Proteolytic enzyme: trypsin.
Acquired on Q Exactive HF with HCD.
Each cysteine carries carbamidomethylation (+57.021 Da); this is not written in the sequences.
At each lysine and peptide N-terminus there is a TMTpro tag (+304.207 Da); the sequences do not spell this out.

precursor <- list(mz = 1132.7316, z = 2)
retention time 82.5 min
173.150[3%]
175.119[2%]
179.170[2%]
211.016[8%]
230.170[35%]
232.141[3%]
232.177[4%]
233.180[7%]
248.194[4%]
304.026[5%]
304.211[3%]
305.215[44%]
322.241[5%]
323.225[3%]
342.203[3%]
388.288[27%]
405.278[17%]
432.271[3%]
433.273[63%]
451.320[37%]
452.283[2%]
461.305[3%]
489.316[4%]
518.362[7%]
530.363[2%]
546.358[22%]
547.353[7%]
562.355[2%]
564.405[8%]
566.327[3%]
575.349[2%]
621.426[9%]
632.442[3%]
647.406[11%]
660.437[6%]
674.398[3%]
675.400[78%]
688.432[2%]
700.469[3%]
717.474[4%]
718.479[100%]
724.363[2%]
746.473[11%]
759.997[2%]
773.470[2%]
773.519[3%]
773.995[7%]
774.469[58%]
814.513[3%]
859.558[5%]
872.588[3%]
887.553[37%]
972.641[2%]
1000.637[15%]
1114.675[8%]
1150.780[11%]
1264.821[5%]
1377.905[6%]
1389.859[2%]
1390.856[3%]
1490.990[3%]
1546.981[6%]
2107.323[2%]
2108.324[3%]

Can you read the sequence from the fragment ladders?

Precursor m/z 1132.7316 at 2+ works out to 2263.449 Da neutral mass.

y series read C-terminus first; origin at water plus a proton (19.018):
y1 451.320: +432.302 = K(+304.21)
y2 564.405: +113.085 = L/I
y3 621.426: +57.021 = G
y4 718.479: +97.053 = P
y5 1150.780: +432.301 = K(+304.21)
y6 1264.821: +114.041 = N
y7 1377.905: +113.084 = L/I
y8 1490.990: +113.085 = L/I
From the end of the y ladder to the whole peptide (MH+): 773.47 = unidentified residues

b ions: N-terminus first, starting mass one proton (1.007):
b1 433.273: +432.266 = Q with the terminal +304.21
b2 546.358: +113.085 = L/I
b3 675.400: +129.042 = E
b4 774.469: +99.069 = V
b5 887.553: +113.084 = L/I
b6 1000.637: +113.084 = L/I
b7 1114.675: +114.038 = N
b8 1546.981: +432.306 = K(+304.21)

The peptide that matches is QLEVILNKPGLK, with a calculated mass of 2263.445 Da. The masses do not tell L from I, so that choice is not read from the ladders.

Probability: 99%
Fragment ions:
718.479,y4
675.400,b3
433.273,b1
774.469,b4
305.215,cleaved tag
451.320,y1
887.553,b5
546.358,b2
405.278,a1
1000.637,b6
1150.780,y5
746.473,a4
647.406,a3
621.426,y3
1114.675,b7
564.405,y2
518.362,a2
547.353,internal NK
773.995,b8 2+
1546.981,b8
660.437,internal LNK
1377.905,y7
1264.821,y6
859.558,a5
773.519,internal ILNK
700.469,y4-H2O
1490.990,y8
342.203,internal LEV
972.641,a6
530.363,internal KP